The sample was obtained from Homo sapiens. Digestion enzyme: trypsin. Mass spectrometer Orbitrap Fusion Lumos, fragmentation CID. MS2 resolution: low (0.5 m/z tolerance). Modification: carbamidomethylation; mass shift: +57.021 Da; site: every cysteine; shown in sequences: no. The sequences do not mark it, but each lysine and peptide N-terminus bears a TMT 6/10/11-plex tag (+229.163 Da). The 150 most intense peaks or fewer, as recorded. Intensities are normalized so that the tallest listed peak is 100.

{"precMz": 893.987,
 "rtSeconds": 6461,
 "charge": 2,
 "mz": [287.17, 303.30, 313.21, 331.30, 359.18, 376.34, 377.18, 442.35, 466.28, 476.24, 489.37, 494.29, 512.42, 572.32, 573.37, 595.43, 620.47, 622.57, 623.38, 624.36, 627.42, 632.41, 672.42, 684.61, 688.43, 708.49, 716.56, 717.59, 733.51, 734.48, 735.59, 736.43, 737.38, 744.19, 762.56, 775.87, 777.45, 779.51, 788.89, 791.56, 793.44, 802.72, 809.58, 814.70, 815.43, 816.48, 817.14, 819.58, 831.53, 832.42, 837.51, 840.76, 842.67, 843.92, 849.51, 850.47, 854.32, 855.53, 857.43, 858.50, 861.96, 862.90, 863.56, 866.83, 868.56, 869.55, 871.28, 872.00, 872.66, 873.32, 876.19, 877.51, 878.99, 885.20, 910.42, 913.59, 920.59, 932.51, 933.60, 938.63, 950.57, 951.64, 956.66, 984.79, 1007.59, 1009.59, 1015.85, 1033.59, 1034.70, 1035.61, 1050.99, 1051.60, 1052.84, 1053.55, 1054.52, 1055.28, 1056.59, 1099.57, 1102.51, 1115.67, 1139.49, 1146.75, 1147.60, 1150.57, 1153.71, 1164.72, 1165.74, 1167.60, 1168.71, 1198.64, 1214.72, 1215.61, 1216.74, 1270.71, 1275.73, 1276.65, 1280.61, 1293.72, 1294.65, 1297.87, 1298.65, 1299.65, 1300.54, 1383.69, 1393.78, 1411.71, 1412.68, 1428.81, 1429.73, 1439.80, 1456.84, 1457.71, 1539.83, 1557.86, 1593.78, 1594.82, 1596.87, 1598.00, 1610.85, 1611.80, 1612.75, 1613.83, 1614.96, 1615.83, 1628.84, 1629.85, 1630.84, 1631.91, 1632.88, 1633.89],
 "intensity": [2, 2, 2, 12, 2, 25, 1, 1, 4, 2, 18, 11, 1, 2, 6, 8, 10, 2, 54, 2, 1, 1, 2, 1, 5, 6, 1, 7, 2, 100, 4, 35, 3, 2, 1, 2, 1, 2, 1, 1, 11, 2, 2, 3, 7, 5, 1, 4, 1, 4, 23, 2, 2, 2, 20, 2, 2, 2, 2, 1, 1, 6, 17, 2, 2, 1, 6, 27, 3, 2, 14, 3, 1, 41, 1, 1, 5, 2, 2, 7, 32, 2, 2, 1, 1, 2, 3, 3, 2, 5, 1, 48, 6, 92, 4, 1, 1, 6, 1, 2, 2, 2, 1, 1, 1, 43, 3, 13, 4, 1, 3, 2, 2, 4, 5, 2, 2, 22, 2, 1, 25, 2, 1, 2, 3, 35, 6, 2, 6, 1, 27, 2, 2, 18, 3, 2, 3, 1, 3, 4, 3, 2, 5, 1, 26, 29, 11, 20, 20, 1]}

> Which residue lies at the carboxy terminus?
It is lysine (K).

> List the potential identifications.
TYELTTDNMLK, probability 99%

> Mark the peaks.
734.48 y4; 1053.55 b7; 623.38 b3; 1051.60 y7; 1164.72 y8; 885.20 precursor-H2O++; 736.43 b4; 1411.71 b10; 950.57 y6; 1456.84 y10; 376.34 y1; 1298.65 b9; 837.51 b5; 1293.72 y9; 849.51 y5; 489.37 y2; 1167.60 b8; 331.30 b1; 494.29 b2; 620.47 y3; 595.43 a3; 938.63 b6; 708.49 a4; 1412.68 b10 M+1; 1275.73 y9-H2O; 920.59 b6-H2O; 1035.61 b7-H2O; 735.59 y4 M+1; 1054.52 b7 M+1; 832.42 y5-NH3; 819.58 b5-H2O; 1168.71 b8 M+1; 466.28 a2; 1033.59 y7-H2O; 1393.78 b10-H2O; 1165.74 y8 M+1; 737.38 b4 M+1; 1299.65 b9 M+1; 476.24 b2-H2O; 1034.70 y7-H2O M+1; 303.30 a1; 932.51 y6-H2O; 850.47 y5 M+1; 1457.71 y10 M+1; 1383.69 a10; 1294.65 y9 M+1; 624.36 b3 M+1; 951.64 y6 M+1; 377.18 y1 M+1

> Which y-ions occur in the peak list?
y1, y2, y3, y4, y5, y6, y7, y8, y9 and y10.

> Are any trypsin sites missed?
The peptide contains none.

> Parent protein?
E3 ubiquitin-protein ligase RNF213 (RNF213, Q63HN8), residues 2392 to 2402.